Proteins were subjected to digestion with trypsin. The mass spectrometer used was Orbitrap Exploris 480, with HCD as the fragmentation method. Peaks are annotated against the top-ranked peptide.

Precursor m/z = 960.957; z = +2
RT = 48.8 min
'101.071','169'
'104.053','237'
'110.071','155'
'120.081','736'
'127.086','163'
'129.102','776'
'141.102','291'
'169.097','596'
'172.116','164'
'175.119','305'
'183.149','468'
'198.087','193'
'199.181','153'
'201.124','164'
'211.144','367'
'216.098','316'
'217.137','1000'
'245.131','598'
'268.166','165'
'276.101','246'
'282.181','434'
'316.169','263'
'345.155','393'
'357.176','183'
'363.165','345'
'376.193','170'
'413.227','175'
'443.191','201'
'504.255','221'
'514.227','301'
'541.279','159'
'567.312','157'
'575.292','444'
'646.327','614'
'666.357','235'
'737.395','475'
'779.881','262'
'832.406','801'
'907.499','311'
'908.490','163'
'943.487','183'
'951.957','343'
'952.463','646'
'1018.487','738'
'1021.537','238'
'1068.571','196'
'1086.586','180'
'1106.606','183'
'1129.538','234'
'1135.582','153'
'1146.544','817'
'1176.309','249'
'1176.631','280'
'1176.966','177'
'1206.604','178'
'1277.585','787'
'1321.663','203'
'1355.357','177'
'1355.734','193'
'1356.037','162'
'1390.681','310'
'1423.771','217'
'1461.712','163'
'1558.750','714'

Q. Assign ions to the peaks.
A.
175.119,y1
376.193,y3
504.255,y4
575.292,y5
646.327,y6
832.406,y7
1018.487,y8
1146.544,y9
1277.585,y10
1390.681,y11
1461.712,y12
1558.750,y13
779.881,y13^2
216.098,b2
363.165,b3
198.087,b2-18
345.155,b3-18
443.191,b4-17
514.227,b5-17
101.071,a1
951.957,precursor-18^2
141.102,internal-PA-28
169.097,internal-PA
217.137,internal-LM-28
245.131,internal-LM
282.181,internal-PAL
316.169,internal-ALM
541.279,internal-PALMQ
104.053,imm M
120.081,imm F
952.463,precursor-18^2 M+1

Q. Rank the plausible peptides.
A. QSFPALMQWWAAQNSR
Chance of being right: 0.90
Also possible: none

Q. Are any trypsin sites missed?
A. It has none.

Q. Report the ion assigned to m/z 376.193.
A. m/z 376.193 is y3: the last 3 residues (NSR), charge 1+.

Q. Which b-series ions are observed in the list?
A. b2 and b3.